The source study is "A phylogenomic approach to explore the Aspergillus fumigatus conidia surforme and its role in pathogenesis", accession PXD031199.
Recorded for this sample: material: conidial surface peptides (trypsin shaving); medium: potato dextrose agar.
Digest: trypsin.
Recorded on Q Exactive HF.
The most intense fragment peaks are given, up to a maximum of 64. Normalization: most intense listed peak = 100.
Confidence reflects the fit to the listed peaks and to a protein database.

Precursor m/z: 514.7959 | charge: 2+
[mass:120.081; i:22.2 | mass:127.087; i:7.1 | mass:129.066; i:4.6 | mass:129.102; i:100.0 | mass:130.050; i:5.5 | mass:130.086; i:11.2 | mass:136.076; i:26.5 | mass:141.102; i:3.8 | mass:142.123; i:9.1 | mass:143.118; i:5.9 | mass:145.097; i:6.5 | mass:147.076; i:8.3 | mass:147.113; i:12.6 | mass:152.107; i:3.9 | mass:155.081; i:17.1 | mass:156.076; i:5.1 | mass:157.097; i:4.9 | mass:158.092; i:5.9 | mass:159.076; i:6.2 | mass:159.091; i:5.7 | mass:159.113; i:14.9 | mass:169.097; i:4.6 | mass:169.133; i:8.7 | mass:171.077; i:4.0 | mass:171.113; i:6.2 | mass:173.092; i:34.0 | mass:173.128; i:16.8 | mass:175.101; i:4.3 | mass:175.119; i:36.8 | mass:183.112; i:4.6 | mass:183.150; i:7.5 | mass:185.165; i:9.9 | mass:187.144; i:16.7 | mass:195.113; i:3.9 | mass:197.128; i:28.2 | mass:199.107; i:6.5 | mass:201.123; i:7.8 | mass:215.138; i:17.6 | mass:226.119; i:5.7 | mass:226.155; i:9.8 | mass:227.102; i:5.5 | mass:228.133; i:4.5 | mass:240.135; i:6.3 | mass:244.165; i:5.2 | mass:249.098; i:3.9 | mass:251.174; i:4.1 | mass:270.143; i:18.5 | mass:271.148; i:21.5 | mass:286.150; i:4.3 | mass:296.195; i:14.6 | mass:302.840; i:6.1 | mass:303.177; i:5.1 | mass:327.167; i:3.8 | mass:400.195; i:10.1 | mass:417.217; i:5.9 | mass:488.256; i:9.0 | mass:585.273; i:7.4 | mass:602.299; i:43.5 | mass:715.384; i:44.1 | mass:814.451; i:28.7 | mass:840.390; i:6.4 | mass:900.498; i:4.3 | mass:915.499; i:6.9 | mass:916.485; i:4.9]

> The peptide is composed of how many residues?
The peptide has 9 residues.

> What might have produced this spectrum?
1. LTVINANQR, probability 99%

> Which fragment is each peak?
715.384 y6, 602.299 y5, 175.119 y1, 814.451 y7, 197.128 b2-H2O, 215.138 b2, 187.144 a2, 296.195 b3-H2O, 400.195 y3-NH3, 488.256 y4, 585.273 y5-NH3, 915.499 y8, 158.092 y1-NH3, 417.217 y3, 303.177 y2, 286.150 y2-NH3

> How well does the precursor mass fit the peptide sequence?
The theoretical m/z is 514.7960, which gives an error of -0.2 ppm.

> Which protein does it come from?
60S ribosomal protein L35 (ABL_04236, A0A124BX78, Aspergillus niger), residues 59 to 67 (shared; other genes: 7).

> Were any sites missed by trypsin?
There are none.